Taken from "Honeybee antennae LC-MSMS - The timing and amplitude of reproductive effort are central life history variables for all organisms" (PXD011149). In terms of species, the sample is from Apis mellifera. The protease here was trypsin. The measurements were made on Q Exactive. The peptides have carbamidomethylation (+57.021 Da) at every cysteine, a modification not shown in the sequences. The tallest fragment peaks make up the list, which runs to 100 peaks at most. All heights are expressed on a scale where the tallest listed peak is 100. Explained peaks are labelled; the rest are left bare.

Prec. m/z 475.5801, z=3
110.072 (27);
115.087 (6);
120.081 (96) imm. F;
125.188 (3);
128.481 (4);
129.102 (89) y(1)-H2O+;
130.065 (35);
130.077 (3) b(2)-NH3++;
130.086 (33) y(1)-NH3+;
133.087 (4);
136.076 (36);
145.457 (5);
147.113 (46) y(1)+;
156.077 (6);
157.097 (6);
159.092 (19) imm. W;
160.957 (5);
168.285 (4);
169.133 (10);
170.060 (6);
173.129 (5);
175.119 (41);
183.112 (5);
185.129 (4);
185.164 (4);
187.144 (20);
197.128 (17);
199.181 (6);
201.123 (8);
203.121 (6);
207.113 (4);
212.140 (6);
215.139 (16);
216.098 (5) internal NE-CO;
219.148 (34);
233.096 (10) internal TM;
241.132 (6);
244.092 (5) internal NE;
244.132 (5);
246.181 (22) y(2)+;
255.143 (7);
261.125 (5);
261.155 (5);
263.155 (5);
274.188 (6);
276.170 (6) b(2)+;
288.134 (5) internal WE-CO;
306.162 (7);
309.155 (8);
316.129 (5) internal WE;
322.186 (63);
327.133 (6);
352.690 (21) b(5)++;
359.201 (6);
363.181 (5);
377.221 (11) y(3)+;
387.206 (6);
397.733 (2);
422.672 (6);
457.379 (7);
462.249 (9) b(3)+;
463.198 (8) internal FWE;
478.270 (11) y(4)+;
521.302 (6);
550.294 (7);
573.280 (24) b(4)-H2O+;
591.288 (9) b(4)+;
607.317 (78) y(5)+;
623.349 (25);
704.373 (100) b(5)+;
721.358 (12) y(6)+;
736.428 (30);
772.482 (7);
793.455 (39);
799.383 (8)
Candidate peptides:
1. KFWELNETMVK - near certain
Elemental formula: C66H101N15O18S; Precursor error: +1.1 ppm; Share of listed intensity explained: 51%; Backbone bonds with an ion: 9 of 10; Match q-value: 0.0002; From protein: Retinol dehydrogenase 14 (413168, A0A7M7GQQ1); Organism: Apis mellifera; Order not fixed by the main ion series: K1-F2